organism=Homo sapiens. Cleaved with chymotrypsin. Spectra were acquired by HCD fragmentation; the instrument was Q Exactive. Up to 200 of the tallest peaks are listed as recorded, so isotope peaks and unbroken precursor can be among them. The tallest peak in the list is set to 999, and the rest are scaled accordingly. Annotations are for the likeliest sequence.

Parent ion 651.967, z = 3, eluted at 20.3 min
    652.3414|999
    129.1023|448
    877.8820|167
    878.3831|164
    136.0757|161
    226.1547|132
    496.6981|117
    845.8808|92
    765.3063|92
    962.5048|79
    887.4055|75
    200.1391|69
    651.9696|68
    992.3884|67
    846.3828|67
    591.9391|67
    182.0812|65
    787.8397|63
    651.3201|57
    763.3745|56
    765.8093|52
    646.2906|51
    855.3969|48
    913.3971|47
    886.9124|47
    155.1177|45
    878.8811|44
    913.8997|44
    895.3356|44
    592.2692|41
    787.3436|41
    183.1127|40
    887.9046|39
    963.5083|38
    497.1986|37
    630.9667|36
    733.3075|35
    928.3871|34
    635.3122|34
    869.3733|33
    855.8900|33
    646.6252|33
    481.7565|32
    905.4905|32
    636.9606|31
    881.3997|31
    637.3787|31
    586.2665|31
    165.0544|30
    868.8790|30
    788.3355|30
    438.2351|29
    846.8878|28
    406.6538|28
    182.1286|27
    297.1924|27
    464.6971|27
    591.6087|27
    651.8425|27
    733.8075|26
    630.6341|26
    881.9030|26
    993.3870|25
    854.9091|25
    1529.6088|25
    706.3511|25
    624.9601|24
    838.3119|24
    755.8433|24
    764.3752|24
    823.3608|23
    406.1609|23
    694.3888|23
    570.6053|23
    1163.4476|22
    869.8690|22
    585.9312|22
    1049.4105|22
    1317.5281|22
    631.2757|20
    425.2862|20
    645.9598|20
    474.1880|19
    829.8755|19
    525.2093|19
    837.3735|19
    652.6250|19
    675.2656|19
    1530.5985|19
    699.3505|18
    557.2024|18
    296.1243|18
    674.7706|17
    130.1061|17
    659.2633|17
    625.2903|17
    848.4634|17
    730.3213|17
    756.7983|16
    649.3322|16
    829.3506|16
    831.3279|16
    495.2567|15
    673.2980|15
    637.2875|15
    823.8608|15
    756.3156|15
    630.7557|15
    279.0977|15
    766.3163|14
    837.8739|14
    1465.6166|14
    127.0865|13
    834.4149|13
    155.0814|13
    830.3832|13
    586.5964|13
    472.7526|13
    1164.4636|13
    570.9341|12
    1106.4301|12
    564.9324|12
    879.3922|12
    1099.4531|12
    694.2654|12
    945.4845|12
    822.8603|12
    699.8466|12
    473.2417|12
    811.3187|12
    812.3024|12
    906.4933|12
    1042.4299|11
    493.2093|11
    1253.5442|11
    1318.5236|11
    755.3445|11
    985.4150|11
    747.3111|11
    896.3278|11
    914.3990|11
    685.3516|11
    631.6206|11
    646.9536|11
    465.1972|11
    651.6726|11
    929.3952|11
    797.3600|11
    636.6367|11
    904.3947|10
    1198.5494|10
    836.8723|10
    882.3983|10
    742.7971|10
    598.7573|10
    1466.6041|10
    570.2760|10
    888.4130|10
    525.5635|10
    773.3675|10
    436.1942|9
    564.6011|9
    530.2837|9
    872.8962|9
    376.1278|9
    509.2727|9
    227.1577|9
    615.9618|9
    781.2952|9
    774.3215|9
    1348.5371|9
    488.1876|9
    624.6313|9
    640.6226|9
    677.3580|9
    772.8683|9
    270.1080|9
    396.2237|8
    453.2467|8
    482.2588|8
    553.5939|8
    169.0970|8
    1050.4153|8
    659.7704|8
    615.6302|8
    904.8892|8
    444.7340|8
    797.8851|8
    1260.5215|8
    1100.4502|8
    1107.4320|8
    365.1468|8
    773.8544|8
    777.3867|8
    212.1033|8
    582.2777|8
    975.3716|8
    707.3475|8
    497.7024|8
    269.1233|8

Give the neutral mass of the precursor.
Neutral mass: 1952.879 Da; formula: (m/z − 1.00728) × 3.

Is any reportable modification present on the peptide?
Yes, the peptide carries oxidation on M17.

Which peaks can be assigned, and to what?
y(19)++: 877.8820
y(19)++ isotope: 878.3831
Y immonium: 136.0757
int PK: 226.1547
y(10)++: 496.6981
y(19)-CH4SO++: 845.8808
y(17)++: 765.3063
b(11): 962.5048
b(2): 200.1391
p+++: 651.9696
y(10): 992.3884
y(19)-CH4SO++ isotope: 846.3828
y(1): 182.0812
y(17)++ isotope: 765.8093
p-NH3+++: 646.2906
y(20)++: 913.3971
b(20)++: 886.9124
y(19)++ 2nd isotope: 878.8811
y(20)++ isotope: 913.8997
y(9): 895.3356
b(2)-NH3: 183.1127
b(11) isotope: 963.5083
y(10)++ isotope: 497.1986
p-CH4SO+++ isotope: 630.9667
y(17)-CH4SO++: 733.3075
y(10)-CH4SO: 928.3871
y(19)-H2O++ isotope: 869.3733
p-NH3+++ isotope: 646.6252
b(11)++: 481.7565
b(10): 905.4905
y(20)-CH4SO++: 881.3997
y(19)-H2O++: 868.8790
int PKPD: 438.2351
y(19)-CH4SO++ 2nd isotope: 846.8878
b(2)-H2O: 182.1286
b(3): 297.1924
y(10)-CH4SO++: 464.6971
y(17)-CH4SO++ isotope: 733.8075
p-CH4SO+++: 630.6341
y(20)-CH4SO++ isotope: 881.9030
y(10) isotope: 993.3870
y(17): 1529.6088
y(8): 838.3119
b(7): 694.3888
y(13): 1163.4476
y(19)-H2O++ 2nd isotope: 869.8690
y(11): 1049.4105
y(15): 1317.5281
b(4): 425.2862
p-H2O+++: 645.9598
y(11)++: 525.2093
b(16)++: 699.3505
y(5): 557.2024
y(2): 296.1243
y(15)++: 659.2633
b(9): 848.4634
y(17)-NH3++: 756.7983
y(18)++: 829.3506
int PKPDG: 495.2567
y(14)++: 630.7557
y(2)-NH3: 279.0977
y(17)++ 2nd isotope: 766.3163
y(17)-CH4SO: 1465.6166
int GP-CO: 127.0865
int GP: 155.0814
b(11)-H2O++: 472.7526
y(12): 1106.4301
y(13)-CH4SO: 1099.4531
y(6): 694.2654
b(11)-NH3: 945.4845
b(16)++ isotope: 699.8466
b(11)-NH3++: 473.2417
b(10) isotope: 906.4933
y(12)-CH4SO: 1042.4299
y(11)-CH4SO++: 493.2093
y(15) isotope: 1318.5236
y(11)-CH4SO: 985.4150
y(20)++ 2nd isotope: 914.3990
p-NH3+++ 2nd isotope: 646.9536
y(10)-CH4SO++ isotope: 465.1972
y(10)-CH4SO isotope: 929.3952
y(18)-CH4SO++: 797.3600
y(20)-H2O++: 904.3947
y(20)-CH4SO++ 2nd isotope: 882.3983
y(14)-CH4SO++: 598.7573
b(17)++ isotope: 773.3675
int PGGSH: 436.1942
b(12)++: 530.2837
int M(+15.99)GGN: 376.1278
int PK isotope: 227.1577
y(7): 781.2952
y(8)-CH4SO: 774.3215
y(10)-NH3++: 488.1876
b(7)-NH3: 677.3580
b(17)++: 772.8683
int PDG: 270.1080
b(8)++: 396.2237
b(10)++: 453.2467
b(11)++ isotope: 482.2588
int AP: 169.0970
y(11) isotope: 1050.4153
y(15)++ isotope: 659.7704
y(20)-H2O++ isotope: 904.8892
b(10)-NH3++: 444.7340
y(13)-CH4SO isotope: 1100.4502
y(12) isotope: 1107.4320
int GPG: 212.1033
y(10)-NH3: 975.3716
y(10)++ 2nd isotope: 497.7024
int GPGG: 269.1233

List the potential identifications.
{"KAPKPDGPGGGPGGSHM(+15.99)GGNY": "99%"}

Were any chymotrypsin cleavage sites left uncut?
The peptide contains none.

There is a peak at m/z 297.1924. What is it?
It is b(3) at m/z 297.1924: the first 3 residues (KAP), charge 1+.